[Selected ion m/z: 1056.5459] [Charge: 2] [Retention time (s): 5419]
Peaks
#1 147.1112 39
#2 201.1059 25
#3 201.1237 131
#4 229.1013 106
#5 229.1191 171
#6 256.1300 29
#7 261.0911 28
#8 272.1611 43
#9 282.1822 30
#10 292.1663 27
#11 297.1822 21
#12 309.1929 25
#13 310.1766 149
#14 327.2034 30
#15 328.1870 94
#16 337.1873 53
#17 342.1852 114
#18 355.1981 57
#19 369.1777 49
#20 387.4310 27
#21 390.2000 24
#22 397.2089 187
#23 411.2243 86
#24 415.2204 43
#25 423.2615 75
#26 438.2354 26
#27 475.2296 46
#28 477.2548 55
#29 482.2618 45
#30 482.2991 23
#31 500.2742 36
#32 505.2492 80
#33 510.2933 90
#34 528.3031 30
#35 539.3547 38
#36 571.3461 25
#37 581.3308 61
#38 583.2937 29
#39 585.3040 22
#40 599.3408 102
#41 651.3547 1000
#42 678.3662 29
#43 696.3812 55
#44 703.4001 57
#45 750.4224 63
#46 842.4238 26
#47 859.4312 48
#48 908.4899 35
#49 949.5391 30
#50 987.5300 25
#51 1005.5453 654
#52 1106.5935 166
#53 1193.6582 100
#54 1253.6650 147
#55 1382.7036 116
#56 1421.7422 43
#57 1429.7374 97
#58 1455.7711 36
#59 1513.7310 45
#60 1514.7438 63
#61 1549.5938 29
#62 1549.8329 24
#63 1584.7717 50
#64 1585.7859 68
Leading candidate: DLVSLAMEFTPGTVPMIYK (0.99)
Modified residues: none; Calculated mass: 2111.0683 Da; Precursor mass error: +4.2 ppm; Share of listed intensity explained: 76%; Bonds covered: 15 of 18; From protein: PilZ domain-containing protein (FUT82_13145, A0A0B7GVR4); Residues the ladder does not order: D1-L2, G12-T13, P15-M16
Fragment matches:
651.35: y5
1005.55: y9
397.21: b4-H2O
229.12: b2
1106.59: y10
310.18: y2
1253.67: y11
201.12: a2
1382.70: y12
342.19: int PMI
229.10: int PM
599.34: b6
328.19: b3
510.29: b5-H2O
505.25: int PMIY
423.26: y3
1585.79: y14 M+1
750.42: y6
581.33: b6-H2O
355.20: int PGTV
1584.77: y14
859.43: b8
272.16: int SLA
415.22: b4
147.11: y1
908.49: y8
528.30: b5
583.29: int PGTVPM
256.13: int TPG
261.09: int ME
292.17: y2-H2O
987.53: y9-H2O
201.11: int PM-CO
571.35: a6

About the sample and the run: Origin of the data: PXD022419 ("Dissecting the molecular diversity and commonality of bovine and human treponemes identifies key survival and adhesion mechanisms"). Sample details: organism: Treponema phagedenis; material: cell pellet. Proteolysis was carried out with trypsin. Instrument of acquisition: Q Exactive.